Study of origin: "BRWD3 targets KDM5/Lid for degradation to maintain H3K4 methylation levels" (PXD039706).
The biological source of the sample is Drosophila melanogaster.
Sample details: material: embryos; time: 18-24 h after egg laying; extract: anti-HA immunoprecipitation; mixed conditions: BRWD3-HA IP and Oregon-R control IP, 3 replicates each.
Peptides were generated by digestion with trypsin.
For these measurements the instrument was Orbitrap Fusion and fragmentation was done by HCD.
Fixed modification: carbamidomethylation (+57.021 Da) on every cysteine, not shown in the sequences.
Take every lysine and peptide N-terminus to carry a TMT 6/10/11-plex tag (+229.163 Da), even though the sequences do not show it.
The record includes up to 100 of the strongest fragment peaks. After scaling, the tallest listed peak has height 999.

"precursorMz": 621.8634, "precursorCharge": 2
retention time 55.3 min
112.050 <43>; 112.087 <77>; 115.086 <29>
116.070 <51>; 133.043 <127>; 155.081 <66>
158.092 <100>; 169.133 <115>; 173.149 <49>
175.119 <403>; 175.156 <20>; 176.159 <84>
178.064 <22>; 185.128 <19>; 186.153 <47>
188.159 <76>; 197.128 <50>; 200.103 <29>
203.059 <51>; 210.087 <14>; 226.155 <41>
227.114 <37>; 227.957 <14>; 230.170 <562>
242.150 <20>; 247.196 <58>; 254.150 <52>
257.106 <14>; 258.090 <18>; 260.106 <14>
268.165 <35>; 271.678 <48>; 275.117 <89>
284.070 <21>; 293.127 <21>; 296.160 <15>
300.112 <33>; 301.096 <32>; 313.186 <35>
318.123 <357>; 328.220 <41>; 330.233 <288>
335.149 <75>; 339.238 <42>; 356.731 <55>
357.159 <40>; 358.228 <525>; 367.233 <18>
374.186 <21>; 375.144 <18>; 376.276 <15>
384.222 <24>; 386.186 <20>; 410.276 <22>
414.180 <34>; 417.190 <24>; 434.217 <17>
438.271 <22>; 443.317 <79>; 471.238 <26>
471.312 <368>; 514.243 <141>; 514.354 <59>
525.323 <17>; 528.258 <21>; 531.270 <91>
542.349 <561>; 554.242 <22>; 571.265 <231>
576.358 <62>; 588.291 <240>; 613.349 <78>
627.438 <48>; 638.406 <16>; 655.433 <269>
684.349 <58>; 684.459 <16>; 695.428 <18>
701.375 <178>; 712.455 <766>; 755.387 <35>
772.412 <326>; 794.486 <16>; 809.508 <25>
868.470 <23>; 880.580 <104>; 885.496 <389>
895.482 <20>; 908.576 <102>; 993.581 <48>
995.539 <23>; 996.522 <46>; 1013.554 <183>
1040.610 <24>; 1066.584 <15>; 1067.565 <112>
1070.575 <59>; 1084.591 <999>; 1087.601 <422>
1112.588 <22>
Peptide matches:
1) QLALGPVCR (99%)
Mods: only the fixed ones
Formula: C51[13C]4H96N15[15N]O14S
Monoisotopic mass: 1241.7117 Da
Precursor mass error: +0.4 ppm
Matched intensity: 68%
Cleavages seen: 8 of 8
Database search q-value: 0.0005
Observed mass: 1241.712 Da
Order not fixed by the main ion series: none
Peak identities: y1 (175.119), y2 (335.149), y3 (434.217), y4 (531.270), y5 (588.291), y6 (701.375), y7 (772.412), y8 (885.496), b1 (358.228), b2 (471.312), b3 (542.349), b4 (655.433), b5 (712.455), b6 (809.508), b7 (908.576), y1-NH3 (158.092), y2-NH3 (318.123), y3-NH3 (417.190), y4-NH3 (514.243), y5-NH3 (571.265), y6-NH3 (684.349), y7-NH3 (755.387), y8-NH3 (868.470), b3-NH3 (525.323), b4-NH3 (638.406), b5-NH3 (695.428), a1 (330.233), a2 (443.317), a3 (514.354), a4 (627.438), a5 (684.459), a7 (880.580), parent-NH3++ (613.349), int GP (155.081), int PV-CO (169.133), int LA (185.128), int PV (197.128), int ALG (242.150), int GPV (254.150), int VC (260.106), int LGP (268.165), int PVC (357.159), int LGPV (367.233), int GPVC (414.180), imm R-NH3 (112.087), imm C(cam) (133.043), whole tag (230.170)